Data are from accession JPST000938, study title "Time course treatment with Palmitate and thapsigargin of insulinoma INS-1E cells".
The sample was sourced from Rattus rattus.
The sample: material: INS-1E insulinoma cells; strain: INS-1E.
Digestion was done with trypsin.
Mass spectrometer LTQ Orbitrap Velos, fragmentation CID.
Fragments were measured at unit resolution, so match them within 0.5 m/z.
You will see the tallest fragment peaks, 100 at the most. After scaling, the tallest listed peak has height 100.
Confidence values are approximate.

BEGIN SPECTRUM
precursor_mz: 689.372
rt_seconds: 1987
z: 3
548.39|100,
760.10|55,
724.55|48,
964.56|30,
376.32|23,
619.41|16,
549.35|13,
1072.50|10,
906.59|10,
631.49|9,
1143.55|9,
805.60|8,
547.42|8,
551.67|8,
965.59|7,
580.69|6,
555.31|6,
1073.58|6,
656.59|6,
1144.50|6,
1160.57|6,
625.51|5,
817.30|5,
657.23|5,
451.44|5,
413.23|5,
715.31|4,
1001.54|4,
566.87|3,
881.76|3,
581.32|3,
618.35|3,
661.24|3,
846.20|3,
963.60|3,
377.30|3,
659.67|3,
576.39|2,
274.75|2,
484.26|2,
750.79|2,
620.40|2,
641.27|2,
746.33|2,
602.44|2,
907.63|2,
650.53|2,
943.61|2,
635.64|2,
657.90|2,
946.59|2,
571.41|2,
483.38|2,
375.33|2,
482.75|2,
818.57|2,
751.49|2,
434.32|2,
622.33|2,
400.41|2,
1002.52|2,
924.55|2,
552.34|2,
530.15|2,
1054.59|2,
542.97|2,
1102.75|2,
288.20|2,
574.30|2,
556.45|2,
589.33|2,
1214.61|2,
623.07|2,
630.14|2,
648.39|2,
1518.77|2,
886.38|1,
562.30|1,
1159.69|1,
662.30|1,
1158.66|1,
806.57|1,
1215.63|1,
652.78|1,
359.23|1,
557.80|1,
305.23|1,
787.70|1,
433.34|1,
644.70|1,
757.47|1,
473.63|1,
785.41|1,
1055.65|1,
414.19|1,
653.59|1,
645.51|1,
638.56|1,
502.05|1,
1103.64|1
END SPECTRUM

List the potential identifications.
1) [+304.2054]-APEGSAM[+15.9949]PVTDAAPK[+304.2054] (confidence 0.99)

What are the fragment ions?
274.75  y2^2+
376.32  b1
377.30  b1 isotope
451.44  y1
548.39  y2
549.35  y2 isotope
619.41  y3
620.40  y3 isotope
625.51  y9^2+
631.49  b10^2+ or a4
661.24  y10^2+
724.55  b12^2+
746.33  b5
760.10  b13^2+
805.60  y5
806.57  y5 isotope
817.30  b6
846.20  y14^2+
906.59  y6
907.63  y6 isotope
946.59  b7-H2O
964.56  b7
965.59  b7 isotope
1160.57  b9

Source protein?
Septin-9 (Septin9, Q9QZR6, Rattus norvegicus), residues 155 to 169 (not unique: other genes encoding it, 1).